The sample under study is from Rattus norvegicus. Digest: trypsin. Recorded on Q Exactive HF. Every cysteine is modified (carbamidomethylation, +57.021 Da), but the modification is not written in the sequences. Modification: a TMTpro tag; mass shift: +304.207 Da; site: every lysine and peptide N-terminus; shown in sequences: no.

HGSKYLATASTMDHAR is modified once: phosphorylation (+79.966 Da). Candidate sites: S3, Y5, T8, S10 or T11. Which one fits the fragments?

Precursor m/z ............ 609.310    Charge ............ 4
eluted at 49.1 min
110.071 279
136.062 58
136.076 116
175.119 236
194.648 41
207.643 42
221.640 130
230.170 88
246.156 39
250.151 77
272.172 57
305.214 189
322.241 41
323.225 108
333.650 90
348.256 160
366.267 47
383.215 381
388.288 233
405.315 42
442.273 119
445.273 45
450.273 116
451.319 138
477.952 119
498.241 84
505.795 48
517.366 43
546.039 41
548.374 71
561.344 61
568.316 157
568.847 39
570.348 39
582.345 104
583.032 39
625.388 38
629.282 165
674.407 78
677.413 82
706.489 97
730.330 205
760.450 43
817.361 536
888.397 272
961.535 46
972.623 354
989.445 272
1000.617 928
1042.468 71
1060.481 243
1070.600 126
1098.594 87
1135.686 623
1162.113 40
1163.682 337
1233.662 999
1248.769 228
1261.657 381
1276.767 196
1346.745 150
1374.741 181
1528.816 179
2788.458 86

Answer: S3 (HGS[Phospho]KYLATASTMDHAR). A fit to b3++ at 333.650 and b4 at 1098.594 is obtained with S3 and not with Y5. Placement on S3 fits y9 at 989.445, y10 at 1060.481 and b5 at 1261.657; placement on T8 does not. Judged by y7 at 817.361, y8 at 888.397 and b5 at 1261.657, the fit is to S3 and not to S10.

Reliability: 99%
Fragment ions:
| m/z | ion |
|---|---|
| 175.119 | y1 |
| 246.156 | y2 |
| 383.215 | y3 |
| 498.241 | y4 |
| 629.282 | y5 |
| 730.330 | y6 |
| 817.361 | y7 |
| 888.397 | y8 |
| 989.445 | y9 |
| 1060.481 | y10 |
| 442.273 | b1 |
| 221.640 | b1++ |
| 250.151 | b2++ |
| 333.650 | b3++ |
| 1098.594 | b4 |
| 1261.657 | b5 |
| 1374.741 | b6 |
| 1042.468 | y10-H2O |
| 568.316 | b3-H3PO4 |
| 1000.617 | b4-H3PO4 |
| 1163.682 | b5-H3PO4 |
| 582.345 | b5-H3PO4++ |
| 1276.767 | b6-H3PO4 |
| 674.407 | b7-H3PO4++ |
| 1528.816 | b8-H2O |
| 760.450 | b9-H3PO4++ |
| 1070.600 | a4 |
| 1233.662 | a5 |
| 1346.745 | a6 |
| 110.071 | immonium H |
| 136.076 | immonium Y |
| 305.214 | whole tag |